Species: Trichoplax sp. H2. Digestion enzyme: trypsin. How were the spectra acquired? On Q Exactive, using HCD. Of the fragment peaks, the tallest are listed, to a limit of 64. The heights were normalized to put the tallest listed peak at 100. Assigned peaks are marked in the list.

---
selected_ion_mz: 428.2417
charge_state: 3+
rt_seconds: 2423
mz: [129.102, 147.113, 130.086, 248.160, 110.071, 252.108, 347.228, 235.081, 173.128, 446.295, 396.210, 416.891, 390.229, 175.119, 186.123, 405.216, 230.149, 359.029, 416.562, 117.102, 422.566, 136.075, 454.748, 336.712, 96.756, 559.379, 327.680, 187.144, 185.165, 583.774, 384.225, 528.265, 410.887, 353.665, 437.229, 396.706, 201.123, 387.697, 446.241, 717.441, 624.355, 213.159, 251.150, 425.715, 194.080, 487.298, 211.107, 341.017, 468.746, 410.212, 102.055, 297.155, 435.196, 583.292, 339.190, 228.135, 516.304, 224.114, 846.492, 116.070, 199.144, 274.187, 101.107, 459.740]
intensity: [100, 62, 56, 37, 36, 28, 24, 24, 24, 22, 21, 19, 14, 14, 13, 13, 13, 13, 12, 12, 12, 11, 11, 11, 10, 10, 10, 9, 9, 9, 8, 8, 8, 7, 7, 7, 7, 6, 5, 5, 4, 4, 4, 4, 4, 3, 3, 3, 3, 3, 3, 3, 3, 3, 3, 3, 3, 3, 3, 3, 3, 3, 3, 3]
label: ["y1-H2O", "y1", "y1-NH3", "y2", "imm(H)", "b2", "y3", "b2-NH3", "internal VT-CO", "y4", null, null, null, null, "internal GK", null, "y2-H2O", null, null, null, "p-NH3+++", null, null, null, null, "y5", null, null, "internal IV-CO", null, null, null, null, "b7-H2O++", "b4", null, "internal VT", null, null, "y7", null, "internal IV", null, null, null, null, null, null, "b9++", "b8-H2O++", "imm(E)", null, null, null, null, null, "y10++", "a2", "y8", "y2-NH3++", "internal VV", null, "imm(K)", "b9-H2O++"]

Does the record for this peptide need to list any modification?
No, none.

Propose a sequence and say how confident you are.
#1 NHGKEGTIVVTK [very high, 99%]

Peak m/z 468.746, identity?
m/z 468.746: b9++, the first 9 residues (NHGKEGTIV), charge 2+.

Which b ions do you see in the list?
b2, b4 and b9.